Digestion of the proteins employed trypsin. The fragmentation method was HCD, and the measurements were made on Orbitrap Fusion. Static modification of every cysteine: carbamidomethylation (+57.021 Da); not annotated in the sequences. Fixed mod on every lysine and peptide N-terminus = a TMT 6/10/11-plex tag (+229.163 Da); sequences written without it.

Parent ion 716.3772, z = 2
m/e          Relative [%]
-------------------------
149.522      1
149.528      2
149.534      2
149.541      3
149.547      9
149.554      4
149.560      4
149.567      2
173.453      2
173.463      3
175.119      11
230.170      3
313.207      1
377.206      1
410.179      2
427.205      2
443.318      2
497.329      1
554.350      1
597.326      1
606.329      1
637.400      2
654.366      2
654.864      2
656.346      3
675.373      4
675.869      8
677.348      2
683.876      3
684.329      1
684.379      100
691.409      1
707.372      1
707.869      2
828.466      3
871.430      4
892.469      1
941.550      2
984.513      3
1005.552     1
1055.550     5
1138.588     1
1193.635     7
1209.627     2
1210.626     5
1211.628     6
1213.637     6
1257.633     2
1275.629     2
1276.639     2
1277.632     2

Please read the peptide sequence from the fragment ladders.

For precursor m/z 716.3772 and charge 2+: neutral mass 1430.740 Da.

The y-ion series, read from the C-terminus, with a start of 19.018 (water plus a proton):
y1 175.119: +156.101 = R
y3 427.205: +252.086 = possibly D + H (order not shown)
y5 677.348: +250.143 = possibly H + L/I (order not shown)
y7 871.430: +194.082 = possibly G + H (order not shown)
y8 984.513: +113.083 = L/I
y9 1055.550: +71.037 = A
Step from the last y ion to MH+: 376.20 = M(+15.99) with the terminal +229.16

Stepping through the b ions from the N-terminus, beginning from a proton (1.007):
b1 377.206: +376.199 = M(+15.99) with the terminal +229.16
b(n) 892.469: +515.263 = residues left unassigned
b(n) 1005.552: +113.083 = L/I
b(n) 1257.633: +252.081 = possibly D + H (order not shown)
From the last b ion up to MH+ less water: 156.10 = R

From b 892.469, y 677.348 and the neutral mass: 137.06 = H

That gives M(ox)AL<gap 194.082>HL<gap 252.081>R; these steps do not settle the rest. L stands for leucine or isoleucine, which have the same mass.

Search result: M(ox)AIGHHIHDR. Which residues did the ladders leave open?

GH accounts for the 194.082 gap (calc. 194.080).
HD accounts for the 252.081 gap (calc. 252.086).
Total: 1430.740 Da calculated, 1430.740 Da from the precursor.

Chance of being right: 99%
Peak assignments: 175.119 y1, 230.170 intact tag, 377.206 b1, 410.179 y3-NH3, 427.205 y3, 497.329 b3-CH4SO, 554.350 b4-CH4SO, 677.348 y5, 684.379 precursor-CH4SO++, 691.409 b5-CH4SO, 707.372 precursor-H2O++, 707.869 precursor-NH3++, 828.466 b6-CH4SO, 871.430 y7, 892.469 b6, 941.550 b7-CH4SO, 984.513 y8, 1005.552 b7, 1055.550 y9, 1193.635 b9-CH4SO, 1257.633 b9